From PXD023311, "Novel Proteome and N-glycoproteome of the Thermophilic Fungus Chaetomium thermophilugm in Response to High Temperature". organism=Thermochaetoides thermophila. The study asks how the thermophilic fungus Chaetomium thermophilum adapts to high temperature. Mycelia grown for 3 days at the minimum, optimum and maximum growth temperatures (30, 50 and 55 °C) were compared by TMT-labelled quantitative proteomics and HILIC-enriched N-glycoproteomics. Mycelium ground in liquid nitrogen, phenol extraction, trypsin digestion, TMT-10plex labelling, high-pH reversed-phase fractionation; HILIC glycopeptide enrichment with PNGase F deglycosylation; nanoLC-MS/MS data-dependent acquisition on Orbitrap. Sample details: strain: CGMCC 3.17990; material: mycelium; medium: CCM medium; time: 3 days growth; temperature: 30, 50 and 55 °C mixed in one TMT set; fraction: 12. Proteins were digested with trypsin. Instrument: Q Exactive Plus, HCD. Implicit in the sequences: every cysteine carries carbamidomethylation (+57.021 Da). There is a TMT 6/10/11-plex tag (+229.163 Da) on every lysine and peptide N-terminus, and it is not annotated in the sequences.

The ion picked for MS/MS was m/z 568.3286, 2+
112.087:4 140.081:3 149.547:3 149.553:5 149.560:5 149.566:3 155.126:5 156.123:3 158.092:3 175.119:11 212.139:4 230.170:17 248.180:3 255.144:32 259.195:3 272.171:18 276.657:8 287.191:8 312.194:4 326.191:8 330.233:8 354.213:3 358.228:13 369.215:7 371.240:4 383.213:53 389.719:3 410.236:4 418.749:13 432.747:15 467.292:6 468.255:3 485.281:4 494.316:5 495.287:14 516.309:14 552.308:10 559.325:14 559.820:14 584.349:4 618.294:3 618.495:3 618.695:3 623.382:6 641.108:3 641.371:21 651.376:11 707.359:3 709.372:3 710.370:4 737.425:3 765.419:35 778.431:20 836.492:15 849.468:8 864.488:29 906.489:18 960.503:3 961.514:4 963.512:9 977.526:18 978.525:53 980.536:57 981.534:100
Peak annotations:
| m/z | ion |
|---|---|
| 175.119 | y_1 |
| 272.171 | y_2 |
| 371.240 | y_3 |
| 485.281 | y_4 |
| 584.349 | y_5 |
| 641.371 | y_6 |
| 778.431 | y_7 |
| 389.719 | y_7²⁺ |
| 849.468 | y_8 |
| 287.191 | b_1 |
| 358.228 | b_2 |
| 495.287 | b_3 |
| 552.308 | b_4 |
| 276.657 | b_4²⁺ |
| 651.376 | b_5 |
| 326.191 | b_5²⁺ |
| 765.419 | b_6 |
| 383.213 | b_6²⁺ |
| 864.488 | b_7 |
| 432.747 | b_7²⁺ |
| 158.092 | y_1-NH3 |
| 255.144 | y_2-NH3 |
| 354.213 | y_3-NH3 |
| 468.255 | y_4-NH3 |
| 259.195 | a_1 |
| 330.233 | a_2 |
| 467.292 | a_3 |
| 623.382 | a_5 |
| 737.425 | a_6 |
| 836.492 | a_7 |
| 559.325 | prec-H2O²⁺ |
| 559.820 | prec-NH3²⁺ |
| 410.236 | internal VNVP |
| 112.087 | imm R-NH3 |
| 230.170 | intact tag |
Shortlist:
* GAHGVNVPR (confidence 99%)
Calculated mass: 1134.6461 Da; Error: -3.0 ppm; Share of listed intensity explained: 54%; Bond coverage: 8 of 8; Organism: Chaetomium thermophilum; Residues the ladder does not order: none